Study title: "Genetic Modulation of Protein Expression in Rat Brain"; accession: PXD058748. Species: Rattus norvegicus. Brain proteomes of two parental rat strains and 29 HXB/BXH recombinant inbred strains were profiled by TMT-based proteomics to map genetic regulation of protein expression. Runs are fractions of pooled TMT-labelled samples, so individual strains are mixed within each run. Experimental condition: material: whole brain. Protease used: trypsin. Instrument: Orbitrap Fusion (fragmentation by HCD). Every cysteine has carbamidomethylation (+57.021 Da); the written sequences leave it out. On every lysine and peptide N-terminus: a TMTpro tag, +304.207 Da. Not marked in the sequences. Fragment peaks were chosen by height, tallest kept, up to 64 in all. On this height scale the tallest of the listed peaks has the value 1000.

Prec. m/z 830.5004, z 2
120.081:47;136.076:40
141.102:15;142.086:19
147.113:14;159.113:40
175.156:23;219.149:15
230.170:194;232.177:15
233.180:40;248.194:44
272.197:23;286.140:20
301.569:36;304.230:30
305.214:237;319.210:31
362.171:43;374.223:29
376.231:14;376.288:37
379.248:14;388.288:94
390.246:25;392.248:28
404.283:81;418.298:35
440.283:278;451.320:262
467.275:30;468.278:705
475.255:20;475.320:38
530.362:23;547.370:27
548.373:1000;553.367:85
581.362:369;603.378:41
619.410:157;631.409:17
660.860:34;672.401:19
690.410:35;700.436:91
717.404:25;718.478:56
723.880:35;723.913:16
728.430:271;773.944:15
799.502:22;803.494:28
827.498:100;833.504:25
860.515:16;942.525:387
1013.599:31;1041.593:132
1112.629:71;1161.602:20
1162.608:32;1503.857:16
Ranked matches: {"YIFVDVAPK": 0.99}
Mods: only the fixed ones; Explained intensity: 77%; Bond coverage: 8 of 8; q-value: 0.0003; Source protein: Mitochondrial import inner membrane translocase subunit Tim21 (Timm21, Q5U2X7); Taxon: Rattus norvegicus
Ions assigned:
451.320  y1 +K
548.373  y2 +P
619.410  y3 +A
718.478  y4 +V
833.504  y5 +D
468.278  b1 +Y
581.362  b2 +I
728.430  b3 +F
827.498  b4 +V
942.525  b5 +D
1041.593  b6 +V
1112.629  b7 +A
530.362  y2-H2O
440.283  a1
553.367  a2
700.436  a3
799.502  a4
1013.599  a6
286.140  int. DVA
362.171  int. FVD
475.255  int. IFVD
120.081  imm(F)
136.076  imm(Y)
305.214  whole tag